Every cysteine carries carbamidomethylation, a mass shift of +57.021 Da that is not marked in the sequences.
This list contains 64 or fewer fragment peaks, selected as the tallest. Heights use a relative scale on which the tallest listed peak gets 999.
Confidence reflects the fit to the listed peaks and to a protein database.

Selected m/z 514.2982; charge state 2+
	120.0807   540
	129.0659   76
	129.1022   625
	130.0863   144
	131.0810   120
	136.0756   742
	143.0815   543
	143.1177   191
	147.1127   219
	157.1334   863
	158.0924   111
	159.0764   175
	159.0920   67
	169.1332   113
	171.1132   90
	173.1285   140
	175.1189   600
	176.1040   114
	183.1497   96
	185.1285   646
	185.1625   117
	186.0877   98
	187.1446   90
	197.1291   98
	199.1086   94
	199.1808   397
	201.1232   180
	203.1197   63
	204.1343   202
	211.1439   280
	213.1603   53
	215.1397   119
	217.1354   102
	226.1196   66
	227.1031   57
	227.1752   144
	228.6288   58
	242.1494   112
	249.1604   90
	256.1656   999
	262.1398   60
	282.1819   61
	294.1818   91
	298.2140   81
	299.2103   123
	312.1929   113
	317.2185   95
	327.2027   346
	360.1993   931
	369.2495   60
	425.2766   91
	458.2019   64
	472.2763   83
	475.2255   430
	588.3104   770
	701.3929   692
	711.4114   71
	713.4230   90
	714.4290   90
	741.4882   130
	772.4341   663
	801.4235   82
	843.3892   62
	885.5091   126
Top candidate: AALALIN(deam)GQR (prob. 99%)
Precursor error: -0.3 ppm
Cleavages seen: 7 of 9
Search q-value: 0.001
Measured neutral mass: 1026.582 Da
Peak annotations: 143.08 [b2] | 157.13 [internal AL-CO] | 158.09 [y1-NH3] | 175.12 [y1] | 185.13 [internal AL] | 186.09 [internal GQ] | 199.18 [internal LI-CO] | 227.18 [internal LI] | 256.17 [b3] | 298.21 [internal LAL] | 299.21 [a4] | 327.20 [b4] | 360.20 [y3] | 369.25 [internal ALAL] | 458.20 [y4-NH3] | 475.23 [y4] | 588.31 [y5] | 701.39 [y6] | 772.43 [y7] | 885.51 [y8]

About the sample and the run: For digestion, trypsin was used. The instrument in this experiment was Q Exactive HF; ions were fragmented by HCD.